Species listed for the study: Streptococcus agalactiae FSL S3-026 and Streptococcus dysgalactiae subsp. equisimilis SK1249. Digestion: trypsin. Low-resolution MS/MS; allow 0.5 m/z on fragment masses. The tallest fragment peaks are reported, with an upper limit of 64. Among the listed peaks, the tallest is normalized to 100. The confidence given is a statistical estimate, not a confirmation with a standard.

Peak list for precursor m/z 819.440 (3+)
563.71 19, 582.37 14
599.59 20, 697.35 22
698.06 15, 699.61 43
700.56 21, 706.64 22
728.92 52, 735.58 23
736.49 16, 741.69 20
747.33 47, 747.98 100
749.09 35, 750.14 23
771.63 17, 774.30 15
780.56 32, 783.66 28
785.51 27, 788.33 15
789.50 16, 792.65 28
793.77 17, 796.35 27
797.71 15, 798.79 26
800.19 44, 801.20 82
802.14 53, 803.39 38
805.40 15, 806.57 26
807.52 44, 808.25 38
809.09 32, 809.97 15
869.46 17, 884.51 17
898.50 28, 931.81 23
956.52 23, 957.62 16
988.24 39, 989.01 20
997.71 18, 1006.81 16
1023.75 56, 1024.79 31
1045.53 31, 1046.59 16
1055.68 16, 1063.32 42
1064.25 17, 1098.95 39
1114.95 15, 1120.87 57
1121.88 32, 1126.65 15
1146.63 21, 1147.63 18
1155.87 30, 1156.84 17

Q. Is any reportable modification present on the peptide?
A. No, nothing to report.

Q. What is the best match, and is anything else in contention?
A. RVEALTDVIEAITFSTQHLANK - 99%

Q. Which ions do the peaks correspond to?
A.
m/z 582.37: y(5)+
m/z 898.50: y(8)+
m/z 1045.53: y(9)+
m/z 1146.63: y(10)+
m/z 785.51: b(7)+
m/z 884.51: b(8)+
m/z 1126.65: b(10)+
m/z 599.59: b(11)++
m/z 706.64: b(13)++
m/z 1006.81: b(18)++
m/z 1063.32: b(19)++
m/z 1098.95: b(20)++
m/z 1155.87: b(21)++
m/z 997.71: b(9)+ or b(18)-H2O++
m/z 1046.59: y(9)+ 13C
m/z 1147.63: y(10)+ 13C